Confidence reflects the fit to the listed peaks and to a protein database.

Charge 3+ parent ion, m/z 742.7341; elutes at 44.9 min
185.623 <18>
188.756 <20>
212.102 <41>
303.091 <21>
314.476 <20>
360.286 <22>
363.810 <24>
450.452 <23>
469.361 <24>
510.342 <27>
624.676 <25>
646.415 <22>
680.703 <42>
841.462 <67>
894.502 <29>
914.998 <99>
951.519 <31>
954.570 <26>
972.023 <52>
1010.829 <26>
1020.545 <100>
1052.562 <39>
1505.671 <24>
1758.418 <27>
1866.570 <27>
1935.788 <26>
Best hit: SVPNFSLQGRPTLPELLSDR 0.60
Ions assigned: y18^3 = 680.703; y15^2 = 841.462; y16^2 = 914.998; y17^2 = 972.023; y18^2 = 1020.545

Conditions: organism=Thermochaetoides thermophila. Mitochondrial complex I was purified from the thermophilic fungus Chaetomium thermophilum for a cryo-EM structure study. A single proteomic run checks the protein composition of the purified complex. Conditions of this sample: material: purified mitochondrial complex I. The protein sample was treated with trypsin for digestion. The spectra come from Orbitrap Fusion Lumos, and fragmentation was by HCD.